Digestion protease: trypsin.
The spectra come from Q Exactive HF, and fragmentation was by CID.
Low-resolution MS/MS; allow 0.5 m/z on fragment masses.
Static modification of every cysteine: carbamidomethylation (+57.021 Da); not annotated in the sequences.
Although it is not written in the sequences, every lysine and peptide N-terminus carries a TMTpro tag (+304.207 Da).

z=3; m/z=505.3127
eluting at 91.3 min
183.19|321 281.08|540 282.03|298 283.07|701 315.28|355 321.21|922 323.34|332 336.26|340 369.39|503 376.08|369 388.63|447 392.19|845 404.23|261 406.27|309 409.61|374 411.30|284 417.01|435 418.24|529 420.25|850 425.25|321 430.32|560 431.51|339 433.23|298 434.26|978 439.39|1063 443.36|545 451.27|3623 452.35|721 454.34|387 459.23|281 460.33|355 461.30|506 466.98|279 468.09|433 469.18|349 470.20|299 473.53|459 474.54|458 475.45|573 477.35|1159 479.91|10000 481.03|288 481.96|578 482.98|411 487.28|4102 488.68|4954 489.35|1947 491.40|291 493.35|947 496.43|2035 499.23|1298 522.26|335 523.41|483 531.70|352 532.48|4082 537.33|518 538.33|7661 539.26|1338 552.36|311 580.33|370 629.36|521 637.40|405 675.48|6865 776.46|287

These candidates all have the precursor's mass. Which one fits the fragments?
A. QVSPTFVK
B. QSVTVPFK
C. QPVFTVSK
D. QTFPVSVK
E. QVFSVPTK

C
Looking at matched b and y ions, we get 4 for A, 2 for B, 8 for C, 4 for D and 6 for E.

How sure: 0.99
Ion assignments:
434.26	y1-NH3 or y5-H2O²⁺
439.39	b5²⁺
451.27	y1
452.35	y1+i
479.91	b6-H2O²⁺
488.68	b6²⁺
499.23	precursor-H2O³⁺
532.48	b7²⁺
538.33	y2
539.26	y2+i
629.36	b3
637.40	y3
776.46	b4